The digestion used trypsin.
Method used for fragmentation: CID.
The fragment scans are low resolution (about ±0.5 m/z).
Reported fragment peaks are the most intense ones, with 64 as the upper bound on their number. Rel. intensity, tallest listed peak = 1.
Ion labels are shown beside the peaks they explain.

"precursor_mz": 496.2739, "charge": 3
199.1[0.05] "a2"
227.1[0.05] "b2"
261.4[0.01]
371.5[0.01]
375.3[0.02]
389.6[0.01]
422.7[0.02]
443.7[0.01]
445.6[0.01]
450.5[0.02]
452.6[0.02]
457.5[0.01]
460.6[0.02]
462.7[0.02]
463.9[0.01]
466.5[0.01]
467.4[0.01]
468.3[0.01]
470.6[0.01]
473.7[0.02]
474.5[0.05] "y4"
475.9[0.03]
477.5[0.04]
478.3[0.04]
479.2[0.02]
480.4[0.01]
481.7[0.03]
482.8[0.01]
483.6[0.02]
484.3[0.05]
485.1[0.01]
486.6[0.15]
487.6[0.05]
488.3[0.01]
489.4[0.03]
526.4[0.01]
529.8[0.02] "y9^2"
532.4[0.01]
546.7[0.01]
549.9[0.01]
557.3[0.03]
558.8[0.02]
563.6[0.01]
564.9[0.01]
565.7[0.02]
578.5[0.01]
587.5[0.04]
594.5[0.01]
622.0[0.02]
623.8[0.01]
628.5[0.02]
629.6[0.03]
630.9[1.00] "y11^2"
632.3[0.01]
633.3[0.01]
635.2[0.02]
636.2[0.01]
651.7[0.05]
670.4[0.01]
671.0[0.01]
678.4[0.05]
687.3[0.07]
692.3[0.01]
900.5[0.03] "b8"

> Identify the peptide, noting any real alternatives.
LISDVDKEIVNNK
Certainty: very high